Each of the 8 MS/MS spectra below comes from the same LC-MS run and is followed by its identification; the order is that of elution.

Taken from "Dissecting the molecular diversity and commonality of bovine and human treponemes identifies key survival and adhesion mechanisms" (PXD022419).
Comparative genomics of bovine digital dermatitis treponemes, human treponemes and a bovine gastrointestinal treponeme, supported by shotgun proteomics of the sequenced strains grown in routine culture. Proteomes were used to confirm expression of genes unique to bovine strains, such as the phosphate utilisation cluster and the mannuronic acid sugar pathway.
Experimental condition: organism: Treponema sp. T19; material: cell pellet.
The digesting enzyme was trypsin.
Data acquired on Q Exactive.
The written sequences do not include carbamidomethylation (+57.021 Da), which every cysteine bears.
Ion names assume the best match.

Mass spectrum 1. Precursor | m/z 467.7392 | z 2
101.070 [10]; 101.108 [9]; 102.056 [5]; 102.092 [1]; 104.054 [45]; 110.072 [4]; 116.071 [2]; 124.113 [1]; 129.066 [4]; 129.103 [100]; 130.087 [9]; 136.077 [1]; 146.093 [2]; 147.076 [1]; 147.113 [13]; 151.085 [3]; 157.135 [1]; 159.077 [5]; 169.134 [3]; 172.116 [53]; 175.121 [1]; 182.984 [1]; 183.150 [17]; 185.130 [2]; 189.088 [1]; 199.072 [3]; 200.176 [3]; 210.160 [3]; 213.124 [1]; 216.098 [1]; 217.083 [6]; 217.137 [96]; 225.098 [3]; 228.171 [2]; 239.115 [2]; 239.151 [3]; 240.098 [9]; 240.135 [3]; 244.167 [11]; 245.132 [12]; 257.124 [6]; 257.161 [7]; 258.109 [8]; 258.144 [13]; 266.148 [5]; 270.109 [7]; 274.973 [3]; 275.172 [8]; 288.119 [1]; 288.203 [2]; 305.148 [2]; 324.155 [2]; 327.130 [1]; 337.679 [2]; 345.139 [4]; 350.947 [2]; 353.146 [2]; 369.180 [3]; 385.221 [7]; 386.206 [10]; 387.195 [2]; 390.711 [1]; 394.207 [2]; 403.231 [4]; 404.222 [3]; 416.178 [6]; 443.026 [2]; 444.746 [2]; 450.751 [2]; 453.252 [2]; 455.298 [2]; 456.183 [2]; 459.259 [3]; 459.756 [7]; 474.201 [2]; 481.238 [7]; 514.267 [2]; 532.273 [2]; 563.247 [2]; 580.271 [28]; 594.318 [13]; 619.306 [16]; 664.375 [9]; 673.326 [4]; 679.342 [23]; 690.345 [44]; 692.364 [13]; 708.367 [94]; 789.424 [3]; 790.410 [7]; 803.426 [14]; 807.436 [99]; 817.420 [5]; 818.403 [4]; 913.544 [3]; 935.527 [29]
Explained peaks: y(1)+ +K (147.113), y(2)+ +Q (275.172), y(3)+ +Q (403.231), y(4)+ +E (532.273), y(5)+ +S (619.306), y(6)+ +A (690.345), y(7)+ +L (803.426), b(2)+ +ML (245.132), y(1)-H2O+ (129.103), y(1)-NH3+ (130.087), y(2)-H2O+ (257.161), y(2)-NH3+ (258.144), y(3)-H2O+ (385.221), y(3)-NH3+ (386.206), y(4)-H2O+ (514.267), a(2)+ (217.137), internal ASE-H2O (270.109), internal ASE (288.119), internal SEQ-H2O (327.130), internal SEQ (345.139), internal ASEQ (416.178), imm Q (101.070), imm K (101.108), imm E (102.056), imm M (104.054)
ID: MLASEQQK
Confidence: confident, 99%
Could also be: -
Elemental formula: C38H67N11O14S | Cleavages seen: 7 of 7 | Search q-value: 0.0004

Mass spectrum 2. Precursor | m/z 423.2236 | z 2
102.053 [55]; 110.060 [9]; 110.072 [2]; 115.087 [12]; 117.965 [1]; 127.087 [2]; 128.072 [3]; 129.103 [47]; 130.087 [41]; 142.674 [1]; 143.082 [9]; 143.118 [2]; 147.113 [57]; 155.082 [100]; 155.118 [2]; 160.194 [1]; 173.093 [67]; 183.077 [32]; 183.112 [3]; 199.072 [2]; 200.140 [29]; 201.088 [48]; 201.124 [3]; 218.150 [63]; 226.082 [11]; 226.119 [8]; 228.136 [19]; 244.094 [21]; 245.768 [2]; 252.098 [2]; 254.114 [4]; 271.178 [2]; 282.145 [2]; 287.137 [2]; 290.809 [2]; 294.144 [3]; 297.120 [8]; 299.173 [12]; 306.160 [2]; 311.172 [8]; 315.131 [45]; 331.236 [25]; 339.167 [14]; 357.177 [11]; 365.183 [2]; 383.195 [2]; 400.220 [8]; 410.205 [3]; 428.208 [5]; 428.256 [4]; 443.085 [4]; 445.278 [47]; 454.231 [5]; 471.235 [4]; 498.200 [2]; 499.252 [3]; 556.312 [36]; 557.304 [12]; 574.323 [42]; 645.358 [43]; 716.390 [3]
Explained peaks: y(1)+ +K (147.113), y(2)+ +A (218.150), y(3)+ +L (331.236), y(4)+ +N (445.278), y(5)+ +E (574.323), y(6)+ +A (645.358), y(7)+ +A (716.390), b(2)+ +EA (201.088), y(1)-H2O+ (129.103), y(1)-NH3+ (130.087), y(2)-H2O+ (200.140), y(2)-NH3+ (201.124), y(4)-NH3+ (428.256), y(5)-H2O+ (556.312), b(2)-H2O+ (183.077), b(3)-H2O+ (254.114), a(1)+ (102.053), a(2)+ (173.093), internal AA-CO (115.087), internal AA (143.082), internal EN-H2O (226.082), internal NL (228.136), internal EN (244.094), internal AEN-H2O (297.120), internal NLA (299.173), internal AEN (315.131), internal ENL-H2O (339.167), internal ENL (357.177)
ID: EAAENLAK
Confidence: confident, 99%
Could also be: -
Elemental formula: C35H60N10O14 | Cleavages seen: 7 of 7 | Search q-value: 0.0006

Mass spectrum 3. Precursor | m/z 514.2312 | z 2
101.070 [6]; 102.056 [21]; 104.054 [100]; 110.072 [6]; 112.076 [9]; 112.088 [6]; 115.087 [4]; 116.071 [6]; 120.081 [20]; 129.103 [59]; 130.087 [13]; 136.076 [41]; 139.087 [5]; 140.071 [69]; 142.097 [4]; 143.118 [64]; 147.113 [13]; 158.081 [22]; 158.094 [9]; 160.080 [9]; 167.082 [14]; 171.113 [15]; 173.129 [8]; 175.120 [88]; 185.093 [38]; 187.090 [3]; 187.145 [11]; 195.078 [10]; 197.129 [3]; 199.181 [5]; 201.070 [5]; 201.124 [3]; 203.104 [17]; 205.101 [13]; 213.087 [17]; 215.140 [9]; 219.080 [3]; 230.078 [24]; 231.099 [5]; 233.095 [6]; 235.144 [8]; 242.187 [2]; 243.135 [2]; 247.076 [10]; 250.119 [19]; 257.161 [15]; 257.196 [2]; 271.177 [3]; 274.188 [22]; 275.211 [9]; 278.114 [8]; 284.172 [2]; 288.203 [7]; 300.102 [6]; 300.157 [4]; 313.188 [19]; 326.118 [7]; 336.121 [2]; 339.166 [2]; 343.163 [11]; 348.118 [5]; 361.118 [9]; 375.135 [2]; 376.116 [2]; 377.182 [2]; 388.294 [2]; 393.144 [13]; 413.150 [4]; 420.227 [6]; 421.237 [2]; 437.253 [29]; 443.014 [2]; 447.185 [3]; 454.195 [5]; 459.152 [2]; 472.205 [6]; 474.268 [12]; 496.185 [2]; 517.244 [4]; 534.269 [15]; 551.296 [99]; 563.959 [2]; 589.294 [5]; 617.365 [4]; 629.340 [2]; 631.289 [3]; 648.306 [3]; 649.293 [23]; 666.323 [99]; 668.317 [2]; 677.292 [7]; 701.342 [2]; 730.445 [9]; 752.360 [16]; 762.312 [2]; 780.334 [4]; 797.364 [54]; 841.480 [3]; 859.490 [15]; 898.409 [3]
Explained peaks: y(1)+ +R (175.120), y(2)+ +V (274.188), y(3)+ +Y (437.253), y(4)+ +N (551.296), y(5)+ +D (666.323), y(6)+ +M (797.364), y(7)+ +T (898.409), b(2)+ +ET (231.099), y(1)-NH3+ (158.094), y(2)-NH3+ (257.161), y(3)-NH3+ (420.227), y(4)-NH3+ (534.269), y(5)-H2O+ (648.306), y(5)-NH3+ (649.293), y(6)-NH3+ (780.334), b(2)-H2O+ (213.087), b(4)-H2O+ (459.152), a(1)+ (102.056), a(2)+ (203.104), internal TM-CO (205.101), internal MD-CO (219.080), internal DN (230.078), internal TM (233.095), internal MD (247.076), internal NY-CO (250.119), internal NY (278.114), internal MDN (361.118), internal NYV (377.182), internal DNY (393.144), imm M (104.054), imm R-NH3 (112.088), imm Y (136.076)
ID: ETMDNYVR
Confidence: confident, 99%
Could also be: -
Elemental formula: C42H66N12O16S | Cleavages seen: 7 of 7 | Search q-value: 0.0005

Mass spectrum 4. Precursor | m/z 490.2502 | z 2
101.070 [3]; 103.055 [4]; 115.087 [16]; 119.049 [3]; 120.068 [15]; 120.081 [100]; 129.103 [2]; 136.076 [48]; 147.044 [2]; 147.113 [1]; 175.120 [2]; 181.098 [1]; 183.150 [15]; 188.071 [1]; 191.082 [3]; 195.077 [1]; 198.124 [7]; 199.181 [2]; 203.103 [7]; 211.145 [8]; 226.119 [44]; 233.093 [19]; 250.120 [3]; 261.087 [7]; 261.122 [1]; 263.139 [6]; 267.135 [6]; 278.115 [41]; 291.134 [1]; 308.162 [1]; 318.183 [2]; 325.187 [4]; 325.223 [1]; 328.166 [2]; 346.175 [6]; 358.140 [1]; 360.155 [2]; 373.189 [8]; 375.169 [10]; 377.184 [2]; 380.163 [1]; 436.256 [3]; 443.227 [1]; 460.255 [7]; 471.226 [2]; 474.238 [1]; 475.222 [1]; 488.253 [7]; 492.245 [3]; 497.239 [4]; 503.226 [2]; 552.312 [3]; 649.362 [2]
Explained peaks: y(1)+ +T (120.068), y(2)+ +F (267.135), y(4)+ +PQ (492.245), b(2)+ +YN (278.115), b(3)+ +P (375.169), b(4)+ +L (488.253), y(3)-H2O+ (377.184), y(4)-H2O+ (474.238), y(4)-NH3+ (475.222), b(2)-NH3+ (261.087), b(3)-NH3+ (358.140), b(4)-NH3+ (471.226), a(2)+ (250.120), a(4)+ (460.255), internal PL-CO (183.150), internal PQ-CO (198.124), internal PL (211.145), internal PQ (226.119), internal NPL (325.187), internal PQF (373.189), internal PLPQ (436.256), imm Q (101.070), imm F (120.081), imm Y (136.076)
ID: YNPLPQFT
Confidence: confident, 98%
Could also be: -
Elemental formula: C47H66N10O13 | Cleavages seen: 5 of 7 | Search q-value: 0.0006

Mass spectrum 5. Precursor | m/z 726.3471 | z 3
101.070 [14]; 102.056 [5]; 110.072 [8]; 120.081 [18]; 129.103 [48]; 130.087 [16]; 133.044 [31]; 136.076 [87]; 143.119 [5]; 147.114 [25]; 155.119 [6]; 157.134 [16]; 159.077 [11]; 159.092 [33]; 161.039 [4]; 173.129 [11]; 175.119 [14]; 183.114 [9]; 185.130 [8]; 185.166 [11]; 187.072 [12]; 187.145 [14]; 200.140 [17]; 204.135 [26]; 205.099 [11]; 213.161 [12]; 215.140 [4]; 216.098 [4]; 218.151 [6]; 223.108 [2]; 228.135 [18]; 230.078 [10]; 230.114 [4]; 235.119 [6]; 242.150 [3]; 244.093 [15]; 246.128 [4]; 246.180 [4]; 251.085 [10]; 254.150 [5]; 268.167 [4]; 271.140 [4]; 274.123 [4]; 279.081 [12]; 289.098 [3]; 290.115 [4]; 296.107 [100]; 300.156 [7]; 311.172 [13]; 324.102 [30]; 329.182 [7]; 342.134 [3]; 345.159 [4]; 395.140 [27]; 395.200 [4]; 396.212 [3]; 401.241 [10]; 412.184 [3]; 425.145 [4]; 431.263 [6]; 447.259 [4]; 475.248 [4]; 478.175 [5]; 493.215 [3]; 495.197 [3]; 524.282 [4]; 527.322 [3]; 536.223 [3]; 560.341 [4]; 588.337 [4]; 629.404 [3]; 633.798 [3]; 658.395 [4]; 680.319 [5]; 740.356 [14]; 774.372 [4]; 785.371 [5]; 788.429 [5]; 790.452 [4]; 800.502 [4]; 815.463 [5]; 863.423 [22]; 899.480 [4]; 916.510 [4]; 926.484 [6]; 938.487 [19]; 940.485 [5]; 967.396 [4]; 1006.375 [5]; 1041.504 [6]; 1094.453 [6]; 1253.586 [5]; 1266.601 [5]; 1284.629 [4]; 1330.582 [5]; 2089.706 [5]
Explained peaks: y(1)+ +K (147.114), y(2)+ +G (204.135), y(4)+ +NL (431.263), y(6)+ +NI (658.395), y(8)+ +HM (926.484), b(2)+ +CY (324.102), b(3)+ +A (395.140), y(1)-H2O+ (129.103), y(1)-NH3+ (130.087), y(5)-NH3+ (527.322), y(12)-NH3+ (1266.601), y(12)-NH3++ (633.798), b(4)-H2O+ (478.175), a(1)+ (133.044), a(2)+ (296.107), internal VGN (271.140), internal IGE (300.156), imm E (102.056), imm H (110.072), imm Y (136.076)
ID: CYATIGEVGNADHMNINLGK
Confidence: fairly confident, 90%
Could also be: -
Elemental formula: C91H145N27O31S2 | Cleavages seen: 7 of 19 | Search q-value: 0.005

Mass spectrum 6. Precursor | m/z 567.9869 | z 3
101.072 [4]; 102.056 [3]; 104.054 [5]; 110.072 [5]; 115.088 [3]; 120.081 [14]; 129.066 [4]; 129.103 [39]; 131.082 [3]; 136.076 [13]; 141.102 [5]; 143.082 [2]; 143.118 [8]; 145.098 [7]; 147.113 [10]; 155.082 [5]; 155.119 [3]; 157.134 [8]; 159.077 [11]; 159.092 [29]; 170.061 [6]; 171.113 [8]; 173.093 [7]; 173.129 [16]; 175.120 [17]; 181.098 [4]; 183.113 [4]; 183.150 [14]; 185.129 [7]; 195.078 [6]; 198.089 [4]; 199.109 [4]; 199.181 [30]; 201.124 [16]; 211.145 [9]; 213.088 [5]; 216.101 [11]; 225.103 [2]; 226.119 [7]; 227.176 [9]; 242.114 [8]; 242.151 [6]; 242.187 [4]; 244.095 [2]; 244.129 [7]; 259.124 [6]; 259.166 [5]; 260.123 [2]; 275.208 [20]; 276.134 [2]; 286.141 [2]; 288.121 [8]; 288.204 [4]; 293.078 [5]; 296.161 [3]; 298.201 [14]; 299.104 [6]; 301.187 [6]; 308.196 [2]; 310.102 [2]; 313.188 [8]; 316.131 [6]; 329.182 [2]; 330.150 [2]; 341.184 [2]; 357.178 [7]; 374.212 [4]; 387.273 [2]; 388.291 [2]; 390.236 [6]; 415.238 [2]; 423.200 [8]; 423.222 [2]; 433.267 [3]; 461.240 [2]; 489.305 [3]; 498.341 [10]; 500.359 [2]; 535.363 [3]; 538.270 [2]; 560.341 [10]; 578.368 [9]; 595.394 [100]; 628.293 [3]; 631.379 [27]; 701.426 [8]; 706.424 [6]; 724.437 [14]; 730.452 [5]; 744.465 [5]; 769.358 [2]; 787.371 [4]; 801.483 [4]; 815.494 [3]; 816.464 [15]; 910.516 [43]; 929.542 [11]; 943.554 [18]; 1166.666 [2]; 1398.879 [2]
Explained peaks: y(1)+ +K (147.113), y(2)+ +K (275.208), y(3)+ +L (388.291), y(4)++ +E (259.166), y(5)+ +N (631.379), y(6)+ +I (744.465), y(7)+ +A (815.494), y(9)+ +GA (943.554), b(2)+ +TG (159.077), b(3)+ +T (260.123), y(1)-H2O+ (129.103), b(3)-H2O+ (242.114), b(4)-H2O+ (341.184), b(7)-H2O+ (628.293), a(2)+ (131.082), imm E (102.056)
ID: TGTVTADIGAAINELKK
Confidence: fairly confident, 90%
Could also be: -
Elemental formula: C73H128N20O26 | Cleavages seen: 10 of 16 | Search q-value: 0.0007
Probably mixed in: IIWEPPILR (2+, m/z 568.85): y(1)+ (175.120), b(2)+ (227.176), y(2)+ (288.204), y(4)+ (498.341), y(5)+ (595.394), y(6)+ (724.437), y(7)+ (910.516)

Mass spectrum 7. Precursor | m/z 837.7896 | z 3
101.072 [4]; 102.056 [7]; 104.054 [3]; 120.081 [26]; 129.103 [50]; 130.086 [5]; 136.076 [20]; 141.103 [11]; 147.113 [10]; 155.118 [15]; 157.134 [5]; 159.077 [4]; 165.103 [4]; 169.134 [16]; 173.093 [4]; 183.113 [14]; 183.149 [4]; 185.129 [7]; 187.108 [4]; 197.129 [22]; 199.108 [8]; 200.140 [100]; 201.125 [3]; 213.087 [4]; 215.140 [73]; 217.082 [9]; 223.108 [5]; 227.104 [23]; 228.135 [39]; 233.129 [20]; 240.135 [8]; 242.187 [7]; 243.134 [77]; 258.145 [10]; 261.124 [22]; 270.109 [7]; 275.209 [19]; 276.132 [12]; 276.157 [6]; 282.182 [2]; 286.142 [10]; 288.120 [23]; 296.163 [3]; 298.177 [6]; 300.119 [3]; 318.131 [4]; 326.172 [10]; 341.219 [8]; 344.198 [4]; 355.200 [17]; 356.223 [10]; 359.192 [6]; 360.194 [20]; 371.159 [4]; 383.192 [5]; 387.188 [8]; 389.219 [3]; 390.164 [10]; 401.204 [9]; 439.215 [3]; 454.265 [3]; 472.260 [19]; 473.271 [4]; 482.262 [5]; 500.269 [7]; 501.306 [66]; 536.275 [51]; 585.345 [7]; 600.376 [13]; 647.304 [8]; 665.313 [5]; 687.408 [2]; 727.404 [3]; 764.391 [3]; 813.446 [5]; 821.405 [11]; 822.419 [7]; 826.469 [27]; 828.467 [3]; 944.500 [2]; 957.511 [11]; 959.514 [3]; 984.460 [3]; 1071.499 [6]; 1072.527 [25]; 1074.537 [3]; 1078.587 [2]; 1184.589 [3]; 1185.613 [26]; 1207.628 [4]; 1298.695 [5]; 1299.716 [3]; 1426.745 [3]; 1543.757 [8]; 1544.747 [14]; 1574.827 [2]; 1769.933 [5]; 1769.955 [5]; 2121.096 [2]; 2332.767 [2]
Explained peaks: y(1)+ +K (147.113), y(2)+ +E (276.157), y(3)+ +Y (439.215), y(4)+ +P (536.275), y(5)+ +E (665.313), y(6)+ +V (764.391), y(7)+ +G (821.405), y(8)+ +Y (984.460), y(9)+ +S (1071.499), y(10)+ +I (1184.589), y(13)+ +PYV (1543.757), b(2)+ +NI (228.135), b(3)+ +L (341.219), b(7)+ (727.404), y(1)-H2O+ (129.103), y(1)-NH3+ (130.086), y(2)-H2O+ (258.145), y(5)-H2O+ (647.304), a(2)+ (200.140), internal TAD-H2O (270.109), internal ADV (286.142), internal TAD (288.120), internal VEP (326.172), internal PYV (360.194), internal GVEP (383.192), internal TADV (387.188), internal KPY (389.219), internal EPY (390.164), internal LTAD (401.204), imm E (102.056), imm Y (136.076), y(13)+ isotope (1544.747)
ID: NILTADVLKPYVISYGVEPYEK
Confidence: confident, 99%
Could also be: -
Elemental formula: C118H183N25O35 | Cleavages seen: 14 of 21 | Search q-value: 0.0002

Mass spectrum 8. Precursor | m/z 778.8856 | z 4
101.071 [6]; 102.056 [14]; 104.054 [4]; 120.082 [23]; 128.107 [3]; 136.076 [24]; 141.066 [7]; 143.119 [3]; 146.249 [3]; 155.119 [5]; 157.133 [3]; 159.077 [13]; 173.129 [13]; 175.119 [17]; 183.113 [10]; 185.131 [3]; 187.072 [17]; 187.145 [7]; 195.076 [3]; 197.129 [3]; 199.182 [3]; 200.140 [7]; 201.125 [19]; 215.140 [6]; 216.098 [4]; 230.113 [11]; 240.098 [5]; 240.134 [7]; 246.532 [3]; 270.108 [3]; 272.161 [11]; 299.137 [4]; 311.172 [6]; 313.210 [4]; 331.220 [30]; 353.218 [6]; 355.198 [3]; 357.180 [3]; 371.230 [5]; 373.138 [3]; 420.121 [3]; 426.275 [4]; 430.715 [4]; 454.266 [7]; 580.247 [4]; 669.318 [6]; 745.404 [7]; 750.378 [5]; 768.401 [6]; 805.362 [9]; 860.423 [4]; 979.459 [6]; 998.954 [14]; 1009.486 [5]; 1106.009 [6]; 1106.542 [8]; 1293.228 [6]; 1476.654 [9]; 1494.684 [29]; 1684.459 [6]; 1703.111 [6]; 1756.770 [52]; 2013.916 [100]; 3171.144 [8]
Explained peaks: y(1)+ +R (175.119), y(2)+ +R (331.220), y(7)+ (860.423), y(7)++ (430.715), y(12)+ (1494.684), y(13)++ +D (805.362), y(14)+ +F (1756.770), y(17)+ +GTV (2013.916), b(2)+ +GE (187.072), y(2)-H2O+ (313.210), y(17)-NH3++ (998.954), y(19)-NH3++ (1106.009), b(3)-H2O+ (270.108), b(7)-H2O+ (669.318), a(2)+ (159.077), internal SL-CO (173.129), internal SL-H2O (183.113), internal TL-CO (187.145), internal TL-H2O (197.129), internal SL (201.125), internal TL (215.140), internal QS (216.098), internal TQ (230.113), internal SLA (272.161), internal EQV (357.180), internal SLAV (371.230), internal DEQ (373.138), imm Q (101.071), imm E (102.056), imm F (120.082), imm Y (136.076)
ID: GETQSLAVVTLGTVFDEQVYDDIEGDRR
Confidence: fairly confident, 90%
Could also be: -
Elemental formula: C133H210N36O50 | Cleavages seen: 8 of 27 | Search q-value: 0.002